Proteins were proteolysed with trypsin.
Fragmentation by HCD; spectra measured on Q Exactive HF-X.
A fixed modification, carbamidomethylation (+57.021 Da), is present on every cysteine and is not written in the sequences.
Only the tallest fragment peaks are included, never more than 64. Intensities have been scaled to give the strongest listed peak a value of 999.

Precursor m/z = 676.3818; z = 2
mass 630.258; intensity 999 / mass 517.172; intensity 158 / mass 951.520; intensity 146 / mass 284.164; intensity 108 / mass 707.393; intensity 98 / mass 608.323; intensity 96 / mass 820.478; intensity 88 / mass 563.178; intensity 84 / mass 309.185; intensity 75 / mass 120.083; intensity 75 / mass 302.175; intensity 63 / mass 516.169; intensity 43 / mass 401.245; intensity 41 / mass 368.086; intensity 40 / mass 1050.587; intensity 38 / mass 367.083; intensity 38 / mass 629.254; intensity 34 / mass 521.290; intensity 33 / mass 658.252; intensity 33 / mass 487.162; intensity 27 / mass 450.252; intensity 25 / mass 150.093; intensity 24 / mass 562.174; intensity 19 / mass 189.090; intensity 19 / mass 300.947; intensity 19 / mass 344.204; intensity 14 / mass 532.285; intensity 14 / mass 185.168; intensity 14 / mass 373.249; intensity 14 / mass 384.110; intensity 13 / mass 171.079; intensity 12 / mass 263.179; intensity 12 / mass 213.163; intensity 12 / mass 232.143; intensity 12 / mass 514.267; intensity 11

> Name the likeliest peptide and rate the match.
{"STLVMLVSAFAGR": 0.99}

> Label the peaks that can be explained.
120.083 imm F, 171.079 b2-H2O, 189.090 b2, 232.143 y2, 284.164 b3-H2O, 302.175 b3, 344.204 internal-LVM, 373.249 a4, 401.245 b4, 450.252 y4, 521.290 y5, 532.285 b5, 608.323 y6, 707.393 y7, 820.478 y8, 951.520 y9, 1050.587 y10

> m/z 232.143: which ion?
What appears at m/z 232.143 is y2, namely the last 2 residues (GR), charge 1+.

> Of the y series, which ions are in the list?
y2, y4, y5, y6, y7, y8, y9 and y10.

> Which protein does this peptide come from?
S-adenosylmethionine:tRNA ribosyltransferase-isomerase (queA, A0AAW8RC43, Carnobacterium divergens), residues 304 to 316.

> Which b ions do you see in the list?
b2, b3, b4 and b5.